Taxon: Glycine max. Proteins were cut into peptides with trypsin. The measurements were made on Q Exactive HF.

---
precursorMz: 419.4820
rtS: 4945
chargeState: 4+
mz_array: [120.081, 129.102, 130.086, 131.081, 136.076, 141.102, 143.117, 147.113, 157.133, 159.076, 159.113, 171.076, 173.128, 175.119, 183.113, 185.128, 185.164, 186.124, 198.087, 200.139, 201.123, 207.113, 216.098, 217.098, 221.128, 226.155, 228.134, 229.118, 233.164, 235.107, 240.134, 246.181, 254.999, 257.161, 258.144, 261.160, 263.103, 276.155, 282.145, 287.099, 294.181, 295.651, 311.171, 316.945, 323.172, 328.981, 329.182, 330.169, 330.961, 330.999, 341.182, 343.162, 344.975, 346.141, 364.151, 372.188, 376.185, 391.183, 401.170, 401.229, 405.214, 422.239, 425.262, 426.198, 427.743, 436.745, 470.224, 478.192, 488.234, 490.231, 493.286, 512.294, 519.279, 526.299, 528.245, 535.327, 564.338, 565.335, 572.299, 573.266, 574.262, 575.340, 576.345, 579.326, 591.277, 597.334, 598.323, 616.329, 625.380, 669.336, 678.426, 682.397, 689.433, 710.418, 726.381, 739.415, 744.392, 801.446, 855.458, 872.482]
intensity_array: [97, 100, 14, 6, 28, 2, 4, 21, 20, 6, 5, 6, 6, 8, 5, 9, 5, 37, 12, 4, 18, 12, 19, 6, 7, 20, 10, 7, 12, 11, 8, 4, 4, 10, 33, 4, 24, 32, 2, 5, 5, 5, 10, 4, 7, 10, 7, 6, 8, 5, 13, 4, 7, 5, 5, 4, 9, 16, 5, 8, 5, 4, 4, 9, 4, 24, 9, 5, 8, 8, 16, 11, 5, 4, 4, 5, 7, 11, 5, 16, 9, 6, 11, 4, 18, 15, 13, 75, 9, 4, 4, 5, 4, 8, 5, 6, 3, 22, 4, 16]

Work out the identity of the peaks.
y1 = 147.113; y2 = 276.155; y3 = 391.183; y4 = 519.279; y5 = 616.329; y7 = 801.446; y7 2+ = 401.229; y8 = 872.482; y8 2+ = 436.745; y9 2+ = 493.286; b2 = 263.103; b3 = 376.185; b4 = 490.231; b5 = 591.277; y1-H2O = 129.102; y1-NH3 = 130.086; y2-H2O = 258.144; y5-H2O = 598.323; y8-NH3 = 855.458; y8-H2O 2+ = 427.743; b5-H2O = 573.266; a2 = 235.107; IA-CO internal = 157.133; TV-CO internal = 173.128; TV-H2O internal = 183.113; IA internal = 185.128; GK internal = 186.124; NT-H2O internal = 198.087; LN-CO internal = 200.139; TV internal = 201.123; NT internal = 216.098; KP internal = 226.155; LN internal = 228.134; DL internal = 229.118; AGK internal = 257.161; LNT-H2O internal = 311.171; LNT internal = 329.182; PKD internal = 341.182; DLN internal = 343.162; PKDE internal = 470.224; F immonium = 120.081

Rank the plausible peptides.
FDLNTVIAGKPKDEK
Certainty: secure, 99%

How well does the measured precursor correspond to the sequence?
0.0 ppm, based on a calculated m/z of 419.4820.

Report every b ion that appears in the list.
b2, b3, b4 and b5.

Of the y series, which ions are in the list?
y1, y2, y3, y4, y5, y7, y8 and y9.

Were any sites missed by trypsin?
Number missed: 1, directly after K12.